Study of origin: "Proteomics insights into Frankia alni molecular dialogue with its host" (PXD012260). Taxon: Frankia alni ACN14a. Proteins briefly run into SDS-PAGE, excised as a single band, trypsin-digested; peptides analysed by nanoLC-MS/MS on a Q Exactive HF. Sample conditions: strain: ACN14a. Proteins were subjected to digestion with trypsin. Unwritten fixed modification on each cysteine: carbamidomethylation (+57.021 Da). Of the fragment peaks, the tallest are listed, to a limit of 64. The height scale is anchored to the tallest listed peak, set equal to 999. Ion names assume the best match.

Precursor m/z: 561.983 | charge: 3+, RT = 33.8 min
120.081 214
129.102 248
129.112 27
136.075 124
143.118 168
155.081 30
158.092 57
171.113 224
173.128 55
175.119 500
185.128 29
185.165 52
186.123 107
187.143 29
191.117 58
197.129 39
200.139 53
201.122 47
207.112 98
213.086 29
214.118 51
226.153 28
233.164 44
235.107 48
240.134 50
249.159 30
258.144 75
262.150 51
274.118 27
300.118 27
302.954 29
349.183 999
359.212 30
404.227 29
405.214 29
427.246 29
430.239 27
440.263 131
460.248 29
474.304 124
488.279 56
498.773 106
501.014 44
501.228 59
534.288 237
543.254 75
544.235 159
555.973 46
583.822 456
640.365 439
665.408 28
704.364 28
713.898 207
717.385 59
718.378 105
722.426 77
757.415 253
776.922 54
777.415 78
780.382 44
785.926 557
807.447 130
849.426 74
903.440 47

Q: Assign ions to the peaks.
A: y(1) = 175.119; y(4) = 474.304; y(8)^2 = 430.239; y(9)^2 = 498.773; y(10)^2 = 534.288; y(11)^2 = 583.822; y(12)^2 = 640.365; y(13)^2 = 713.898; y(14)^2 = 757.415; y(15)^2 = 785.926; b(2) = 171.113; b(3) = 258.144; b(4) = 405.214; y(1)-NH3 = 158.092; y(15)-H2O^2 = 776.922; y(15)-NH3^2 = 777.415; b(3)-H2O = 240.134; b(8)-H2O = 807.447; b(8)-H2O^2 = 404.227; a(2) = 143.118; precursor-H2O^3 = 555.973; internal SI-CO = 173.128; internal SI = 201.122; internal SF-CO = 207.112; internal SF = 235.107; imm(F) = 120.081; imm(R) = 129.112

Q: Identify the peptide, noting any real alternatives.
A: LGSFLVAHGRGDSIVR 0.99

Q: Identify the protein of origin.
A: GH26 domain-containing protein (FRAAL5891, Q0RDF3), residues 447 to 462.